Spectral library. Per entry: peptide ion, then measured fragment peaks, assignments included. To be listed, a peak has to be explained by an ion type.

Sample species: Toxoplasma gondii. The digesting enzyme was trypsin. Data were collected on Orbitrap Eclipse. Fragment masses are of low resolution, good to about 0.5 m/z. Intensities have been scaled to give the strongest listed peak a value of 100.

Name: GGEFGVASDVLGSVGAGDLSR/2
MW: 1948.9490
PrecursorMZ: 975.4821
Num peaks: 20
375.36 29 y3
448.24 19 b5
519.35 30 a6
547.35 38 b6 or y5
618.44 29 b7 or y6
675.39 60 y7
676.51 25 y7 13C
687.46 19 b8-H2O
861.53 47 y9
862.55 17 y9 13C
918.59 100 y10
919.65 52 y10 13C
1031.68 66 y11
1130.72 41 y12
1245.78 30 y13
1332.84 60 y14
1333.79 23 y14 13C
1403.84 88 y15
1404.91 36 y15 13C
1559.96 18 y17
Posterior probability: 99%

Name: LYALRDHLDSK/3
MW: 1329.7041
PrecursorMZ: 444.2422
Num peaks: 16
110.07 9 H immonium
129.08 44 y1-H2O
136.08 100 Y immonium
147.13 26 y1
216.21 17 y2-H2O
234.20 69 y2
249.19 38 a2
277.13 8 b2
349.20 17 y3
435.35 13 b7++
462.31 8 y4
492.54 17 y8++
527.93 47 y9++
599.28 9 y5
609.55 41 y10++
869.59 11 b7
Posterior probability: 99%